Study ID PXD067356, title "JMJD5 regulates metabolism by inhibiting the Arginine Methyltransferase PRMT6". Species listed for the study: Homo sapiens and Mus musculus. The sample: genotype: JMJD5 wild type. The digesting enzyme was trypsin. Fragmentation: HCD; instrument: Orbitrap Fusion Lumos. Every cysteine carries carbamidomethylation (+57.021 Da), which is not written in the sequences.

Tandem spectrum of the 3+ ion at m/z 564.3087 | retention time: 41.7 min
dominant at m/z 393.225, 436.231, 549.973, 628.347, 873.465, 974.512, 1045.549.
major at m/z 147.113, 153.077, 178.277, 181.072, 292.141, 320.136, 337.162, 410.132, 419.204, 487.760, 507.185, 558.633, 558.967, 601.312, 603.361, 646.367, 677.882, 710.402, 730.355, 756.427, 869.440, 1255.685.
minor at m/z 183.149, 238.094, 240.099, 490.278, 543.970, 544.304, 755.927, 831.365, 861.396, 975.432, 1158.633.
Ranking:
1. (+43.01)-HGVVPLATYMRIYK (90%)
Chemical formula: C78H123N21O19S; Error: +1.1 ppm; Intensity explained: 57%; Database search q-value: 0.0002
Fragment annotation:
ion	m/z
y1	147.113
a1	153.077
b1	181.072
b2	238.094
b3	337.162
b4	436.231
y7++	487.760
prec-NH3+++	558.633
prec-NH3+++ M+1	558.967
y10++	628.347
b6	646.367
y11++	677.882
y5	710.402
y13++	755.927
y13++ M+1	756.427
y6	873.465
y7	974.512
y8	1045.549
y9	1158.633
y10	1255.685